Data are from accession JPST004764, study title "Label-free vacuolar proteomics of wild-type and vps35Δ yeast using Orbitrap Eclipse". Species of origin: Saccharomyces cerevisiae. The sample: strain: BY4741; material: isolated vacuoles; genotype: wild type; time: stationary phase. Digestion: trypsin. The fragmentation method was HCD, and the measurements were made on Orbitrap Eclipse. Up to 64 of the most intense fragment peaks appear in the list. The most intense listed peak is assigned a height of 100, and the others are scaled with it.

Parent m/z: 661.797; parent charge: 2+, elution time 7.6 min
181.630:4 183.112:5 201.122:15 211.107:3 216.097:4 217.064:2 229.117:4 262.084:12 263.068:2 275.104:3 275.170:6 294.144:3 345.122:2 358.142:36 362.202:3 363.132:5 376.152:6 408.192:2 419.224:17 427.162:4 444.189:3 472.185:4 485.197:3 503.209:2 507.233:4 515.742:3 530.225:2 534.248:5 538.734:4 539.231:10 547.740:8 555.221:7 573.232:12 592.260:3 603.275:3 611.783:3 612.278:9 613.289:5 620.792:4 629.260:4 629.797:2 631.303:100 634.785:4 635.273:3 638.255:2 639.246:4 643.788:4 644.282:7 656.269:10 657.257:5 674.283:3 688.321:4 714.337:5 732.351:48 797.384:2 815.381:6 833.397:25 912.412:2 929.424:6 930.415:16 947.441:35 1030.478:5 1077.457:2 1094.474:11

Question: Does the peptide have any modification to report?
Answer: Yes, the peptide is modified: oxidation on M3.

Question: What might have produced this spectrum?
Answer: EVM[Oxidation]NTTPDGSGAK
Confidence: 0.99

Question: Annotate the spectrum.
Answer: {"201.12": "a2", "211.11": "b2-H2O", "216.10": "int(NT)", "229.12": "b2", "262.08": "int(M[Oxidation]N)", "275.17": "y3", "345.12": "int(M[Oxidation]NT-H2O)", "358.14": "b3-H2O", "362.20": "y4", "363.13": "int(M[Oxidation]NT)", "376.15": "b3", "419.22": "y5", "472.19": "b4-H2O", "485.20": "int(PDGSGA)", "515.74": "y11-CH4SO++", "534.25": "y6", "538.73": "y11-H2O++", "539.23": "y11-NH3++", "547.74": "y11++", "573.23": "b5-H2O", "613.29": "y7-H2O", "629.80": "precursor-CH4SO++", "631.30": "y7", "674.28": "b6-H2O", "714.34": "y8-H2O", "732.35": "y8", "815.38": "y9-H2O", "833.40": "y9", "929.42": "y10-H2O", "930.42": "y10-NH3", "947.44": "y10", "1030.48": "y11-CH4SO", "1077.46": "y11-NH3", "1094.47": "y11"}

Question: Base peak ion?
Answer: The ion y7 gives the peak at m/z 631.303; it corresponds to the last 7 residues (PDGSGAK), charge 1+.

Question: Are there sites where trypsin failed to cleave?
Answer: None.

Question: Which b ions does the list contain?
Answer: b2 and b3.

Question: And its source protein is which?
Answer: Vacuolar protein sorting/targeting protein VPS10 (PEP1, P32319), residues 555 to 567.